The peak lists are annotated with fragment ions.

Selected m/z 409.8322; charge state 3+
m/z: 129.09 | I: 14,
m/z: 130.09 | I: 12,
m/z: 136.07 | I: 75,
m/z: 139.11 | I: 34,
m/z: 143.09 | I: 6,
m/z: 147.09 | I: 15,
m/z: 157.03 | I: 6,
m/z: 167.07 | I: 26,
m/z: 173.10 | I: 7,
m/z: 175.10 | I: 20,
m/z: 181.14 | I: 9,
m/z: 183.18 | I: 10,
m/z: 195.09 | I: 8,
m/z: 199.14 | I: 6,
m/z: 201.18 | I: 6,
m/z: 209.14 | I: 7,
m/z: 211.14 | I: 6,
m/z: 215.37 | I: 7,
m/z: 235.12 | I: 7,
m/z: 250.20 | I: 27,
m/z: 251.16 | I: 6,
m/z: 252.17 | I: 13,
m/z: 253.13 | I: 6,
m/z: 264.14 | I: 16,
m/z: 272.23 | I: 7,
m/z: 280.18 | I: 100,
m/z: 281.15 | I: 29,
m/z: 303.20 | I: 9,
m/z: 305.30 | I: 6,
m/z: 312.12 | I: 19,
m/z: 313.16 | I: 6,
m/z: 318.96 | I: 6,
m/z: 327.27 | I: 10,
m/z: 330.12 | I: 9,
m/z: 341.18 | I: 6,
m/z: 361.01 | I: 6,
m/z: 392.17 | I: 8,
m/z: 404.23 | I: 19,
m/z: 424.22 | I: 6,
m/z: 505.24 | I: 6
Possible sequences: no peptide assigned
Neutral mass: 1226.475 Da

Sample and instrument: Origin (species): Mus musculus. Spectrometer: Orbitrap Fusion Lumos. Fragments were measured at unit resolution, so match them within 0.5 m/z.